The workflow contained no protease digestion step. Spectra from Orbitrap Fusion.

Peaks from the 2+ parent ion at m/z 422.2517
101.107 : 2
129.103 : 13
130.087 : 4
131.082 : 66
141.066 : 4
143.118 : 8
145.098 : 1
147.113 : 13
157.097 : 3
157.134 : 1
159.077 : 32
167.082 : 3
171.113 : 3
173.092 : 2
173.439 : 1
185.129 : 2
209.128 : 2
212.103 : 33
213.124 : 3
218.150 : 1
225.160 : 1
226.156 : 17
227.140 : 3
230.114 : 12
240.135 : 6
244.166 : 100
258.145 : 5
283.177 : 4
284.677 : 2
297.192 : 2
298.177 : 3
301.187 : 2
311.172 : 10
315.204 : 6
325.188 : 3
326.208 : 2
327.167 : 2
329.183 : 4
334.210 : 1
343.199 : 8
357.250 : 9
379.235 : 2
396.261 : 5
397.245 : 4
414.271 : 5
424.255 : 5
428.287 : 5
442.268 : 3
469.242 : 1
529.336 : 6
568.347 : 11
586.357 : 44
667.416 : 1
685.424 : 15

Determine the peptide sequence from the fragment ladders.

A neutral mass of 842.489 Da follows from the precursor at m/z 422.2517 with charge 2+.

The y series is read from the C-terminus and starts from water plus a proton (19.018):
y1 147.113: +128.095 = K
y2 244.166: +97.053 = P
y3 357.250: +113.084 = L/I
y4 428.287: +71.037 = A
y5 529.336: +101.049 = T
y6 586.357: +57.021 = G
y7 685.424: +99.067 = V
Last y ion to MH+: 158.07 = maybe A + S, or G + T; order not shown

Take a proton (1.007) as the start and read the b series from the N-terminus:
b2 159.077: +158.070 = maybe A + S, or G + T; order not shown
b3 258.145: +99.068 = V

The steps fix (158.070 Da)VGTALPK, where a mass stands for residues that they leave open. L is written for L/I.

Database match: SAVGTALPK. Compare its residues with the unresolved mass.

SA accounts for the 158.070 gap (calc. 158.069).
Total: 842.486 Da calculated, 842.489 Da from the precursor.

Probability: 99%
Assignments:
| m/z | ion |
|---|---|
| 147.113 | y1 |
| 244.166 | y2 |
| 357.250 | y3 |
| 428.287 | y4 |
| 529.336 | y5 |
| 586.357 | y6 |
| 685.424 | y7 |
| 159.077 | b2 |
| 258.145 | b3 |
| 129.103 | y1-H2O |
| 130.087 | y1-NH3 |
| 226.156 | y2-H2O |
| 227.140 | y2-NH3 |
| 568.347 | y6-H2O |
| 284.677 | y6-H2O++ |
| 667.416 | y7-H2O |
| 334.210 | y7-H2O++ |
| 141.066 | b2-H2O |
| 240.135 | b3-H2O |
| 469.242 | b6-H2O |
| 131.082 | a2 |
| 143.118 | int(AV-CO) |
| 145.098 | int(TA-CO) |
| 157.097 | int(VG) |
| 157.134 | int(AL-CO) |
| 171.113 | int(AV) |
| 173.092 | int(TA) |
| 185.129 | int(AL) |
| 212.103 | int(GTA-H2O) |
| 230.114 | int(GTA) |
| 329.183 | int(AVGT) |
| 343.199 | int(GTAL) |
| 101.107 | Imm-K |